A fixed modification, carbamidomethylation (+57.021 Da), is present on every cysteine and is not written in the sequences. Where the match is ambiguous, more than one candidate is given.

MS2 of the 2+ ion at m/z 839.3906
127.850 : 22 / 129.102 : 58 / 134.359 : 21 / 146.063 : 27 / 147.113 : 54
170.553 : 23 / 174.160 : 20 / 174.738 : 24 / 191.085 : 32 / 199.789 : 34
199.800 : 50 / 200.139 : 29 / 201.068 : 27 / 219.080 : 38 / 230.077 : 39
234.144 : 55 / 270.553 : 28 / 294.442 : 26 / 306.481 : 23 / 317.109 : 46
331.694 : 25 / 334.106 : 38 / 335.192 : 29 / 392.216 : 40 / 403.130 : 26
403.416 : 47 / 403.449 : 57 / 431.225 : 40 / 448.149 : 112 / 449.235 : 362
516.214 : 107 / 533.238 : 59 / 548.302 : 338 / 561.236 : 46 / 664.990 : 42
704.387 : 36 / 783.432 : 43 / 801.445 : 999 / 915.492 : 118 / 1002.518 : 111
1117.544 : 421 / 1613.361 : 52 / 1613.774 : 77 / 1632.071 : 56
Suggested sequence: MSDNIDSNPGVVGGTSK
Posterior probability: 0.99
PTMs: none
Chemical formula: C67H112N20O28S
Explained intensity: 79%
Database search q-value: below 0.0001
Protein: Ras-related protein Rab-3 (A0A5K4FFP1)
Protein positions: 180-196
Organism: Schistosoma mansoni
Observed mass: 1676.767 Da
Stretches of unproven order: M1-S2, G10-V11
Matched peaks: y1 +K (147.11) | y2 +S (234.14) | y3 +T (335.19) | y4 +G (392.22) | y5 +G (449.24) | y6 +V (548.30) | y8 +GV (704.39) | y9 +P (801.45) | y10 +N (915.49) | y11 +S (1002.52) | y12 +D (1117.54) | b2 +MS (219.08) | b3 +D (334.11) | b4 +N (448.15) | b5 +I (561.24) | y1-H2O (129.10) | y5-H2O (431.23) | y9-H2O (783.43) | b2-H2O (201.07) | a2 (191.09) | a5 (533.24) | int(DN) (230.08) | int(SDN) (317.11)

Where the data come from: The sample was sourced from Schistosoma mansoni. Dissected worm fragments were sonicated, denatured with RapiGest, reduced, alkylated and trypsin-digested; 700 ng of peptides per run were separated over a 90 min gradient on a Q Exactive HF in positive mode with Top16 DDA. The sample: material: esophageal fragment of adult worm; time: adult, 45 days after mouse infection. Protein digestion was performed with trypsin. MS used: Q Exactive HF.